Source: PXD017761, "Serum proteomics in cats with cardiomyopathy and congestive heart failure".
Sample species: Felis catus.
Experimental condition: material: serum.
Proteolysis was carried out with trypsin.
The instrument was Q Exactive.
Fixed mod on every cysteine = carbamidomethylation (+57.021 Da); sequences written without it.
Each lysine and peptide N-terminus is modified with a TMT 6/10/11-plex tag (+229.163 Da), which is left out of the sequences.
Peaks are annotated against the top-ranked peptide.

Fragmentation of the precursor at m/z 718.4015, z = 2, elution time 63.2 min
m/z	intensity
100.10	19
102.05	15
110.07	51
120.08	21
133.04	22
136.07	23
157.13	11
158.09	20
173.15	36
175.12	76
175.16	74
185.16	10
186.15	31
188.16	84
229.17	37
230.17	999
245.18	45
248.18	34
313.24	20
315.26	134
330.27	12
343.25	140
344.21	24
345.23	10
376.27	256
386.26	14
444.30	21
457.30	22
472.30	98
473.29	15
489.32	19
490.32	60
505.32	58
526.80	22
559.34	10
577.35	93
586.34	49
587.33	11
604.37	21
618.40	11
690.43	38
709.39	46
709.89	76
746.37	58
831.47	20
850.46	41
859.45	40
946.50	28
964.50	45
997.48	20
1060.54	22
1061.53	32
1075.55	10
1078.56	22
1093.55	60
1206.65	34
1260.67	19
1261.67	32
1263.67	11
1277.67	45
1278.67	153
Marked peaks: 376.27 -> y1, 490.32 -> y2, 577.35 -> y3, 690.43 -> y4, 850.46 -> y5, 964.50 -> y6, 1093.55 -> y7, 343.25 -> b1, 472.30 -> b2, 586.34 -> b3, 746.37 -> b4, 859.45 -> b5, 1060.54 -> b7, 473.29 -> y2-NH3, 559.34 -> y3-H2O, 1075.55 -> y7-H2O, 315.26 -> a1, 444.30 -> a2, 709.39 -> p-H2O++, 709.89 -> p-NH3++, 102.05 -> imm(E), 133.04 -> imm(C(cam)), 230.17 -> cleaved tag
Candidate: IENCLSNK
Confidence in the match: very high, 99%
PTMs: only the fixed ones | Calculated monoisotopic mass: 1434.7906 Da | Precursor mass error: -1.5 ppm | Intensity explained: 66% | Backbone bonds with an ion: 7 of 7 | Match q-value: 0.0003 | Protein match: Alpha-2-macroglobulin (A2M, A0ABI7YCN6) | Residues: 549-556 | Taxon: Felis catus | Measured neutral mass: 1434.788 Da